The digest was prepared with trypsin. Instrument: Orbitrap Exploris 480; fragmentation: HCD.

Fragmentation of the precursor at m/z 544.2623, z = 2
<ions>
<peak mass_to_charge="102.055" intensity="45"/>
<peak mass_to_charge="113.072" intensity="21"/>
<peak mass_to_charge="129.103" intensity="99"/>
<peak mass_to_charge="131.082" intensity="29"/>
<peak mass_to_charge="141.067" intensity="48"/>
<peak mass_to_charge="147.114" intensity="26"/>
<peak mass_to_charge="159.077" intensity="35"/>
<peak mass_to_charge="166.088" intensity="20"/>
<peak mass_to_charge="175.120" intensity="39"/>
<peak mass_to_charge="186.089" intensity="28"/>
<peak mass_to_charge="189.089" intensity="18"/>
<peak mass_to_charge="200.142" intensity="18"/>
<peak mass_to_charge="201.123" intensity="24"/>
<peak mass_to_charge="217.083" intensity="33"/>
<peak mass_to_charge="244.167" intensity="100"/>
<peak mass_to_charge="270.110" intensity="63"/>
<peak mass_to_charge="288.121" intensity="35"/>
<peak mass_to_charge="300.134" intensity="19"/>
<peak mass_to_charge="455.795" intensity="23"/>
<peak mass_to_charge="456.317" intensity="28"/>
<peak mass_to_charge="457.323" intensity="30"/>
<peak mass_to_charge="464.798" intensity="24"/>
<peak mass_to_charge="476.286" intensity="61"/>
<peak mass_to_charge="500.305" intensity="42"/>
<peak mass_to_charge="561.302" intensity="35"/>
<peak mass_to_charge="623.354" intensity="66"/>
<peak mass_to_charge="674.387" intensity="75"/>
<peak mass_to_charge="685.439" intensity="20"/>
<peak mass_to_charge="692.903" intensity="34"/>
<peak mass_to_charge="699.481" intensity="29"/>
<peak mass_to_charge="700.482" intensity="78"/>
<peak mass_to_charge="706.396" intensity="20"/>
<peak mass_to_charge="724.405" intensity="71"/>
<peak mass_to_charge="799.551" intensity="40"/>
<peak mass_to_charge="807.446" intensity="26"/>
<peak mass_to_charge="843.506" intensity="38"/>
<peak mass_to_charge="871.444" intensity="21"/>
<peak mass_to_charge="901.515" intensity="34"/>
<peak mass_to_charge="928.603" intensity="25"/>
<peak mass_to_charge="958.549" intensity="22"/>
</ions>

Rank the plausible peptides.
TDM[Oxidation]TFTISR 0.99

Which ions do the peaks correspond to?
y1	175.120
a2	189.089
b2	217.083
y4	476.286
y5	623.354
y6-H2O	706.396
y6	724.405
y7-CH4SO	807.446
y7	871.444
Probable second peptide in the scan: GQNIIEVTGR (2+), giving b2 186.089, b3 300.134, y5 561.302, y6 674.387, y8 901.515